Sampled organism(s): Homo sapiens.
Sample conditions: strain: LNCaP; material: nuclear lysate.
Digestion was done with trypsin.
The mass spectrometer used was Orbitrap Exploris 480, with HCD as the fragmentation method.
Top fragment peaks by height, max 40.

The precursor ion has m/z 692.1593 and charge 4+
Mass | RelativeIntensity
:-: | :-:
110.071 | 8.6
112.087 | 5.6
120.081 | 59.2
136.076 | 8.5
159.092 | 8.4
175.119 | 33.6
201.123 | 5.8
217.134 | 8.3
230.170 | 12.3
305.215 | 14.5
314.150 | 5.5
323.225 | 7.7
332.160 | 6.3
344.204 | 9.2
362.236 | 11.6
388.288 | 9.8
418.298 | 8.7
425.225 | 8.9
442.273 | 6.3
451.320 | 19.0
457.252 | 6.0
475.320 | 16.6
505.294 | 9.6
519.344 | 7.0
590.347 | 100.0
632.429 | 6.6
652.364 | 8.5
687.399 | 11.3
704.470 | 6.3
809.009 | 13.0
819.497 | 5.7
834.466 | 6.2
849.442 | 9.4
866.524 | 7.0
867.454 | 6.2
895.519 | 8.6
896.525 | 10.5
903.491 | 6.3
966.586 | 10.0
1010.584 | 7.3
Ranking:
#1 [TMTpro]-GIDPFSLDALSK[TMTpro]EGIVALRR	0.90
Modified residues: a TMTpro tag on the N-terminus and a TMTpro tag on K12 | Molecular formula: C112[13C]14H211N29[15N]4O35 | Monoisotopic mass: 2764.6096 Da | Mass error: -0.6 ppm | Backbone bonds with an ion: 8 of 19 | Protein: T-complex protein 1 subunit zeta (CCT6A, P40227) | Location: 296-315 | Order not fixed by the main ion series: S6-L7, A9-R19
Peak identities:
* 112.087 = Imm-R-NH3
* 120.081 = Imm-F
* 175.119 = y(1)
* 201.123 = int SL
* 305.215 = intact tag
* 314.150 = int PFS-H2O
* 332.160 = int PFS
* 362.236 = b(1)
* 475.320 = b(2)
* 590.347 = b(3)
* 687.399 = b(4)
* 809.009 = y(12)²⁺
* 834.466 = b(5)
* 866.524 = y(13)²⁺
* 896.525 = y(8)-NH3
* 903.491 = b(6)-H2O
* 966.586 = y(15)²⁺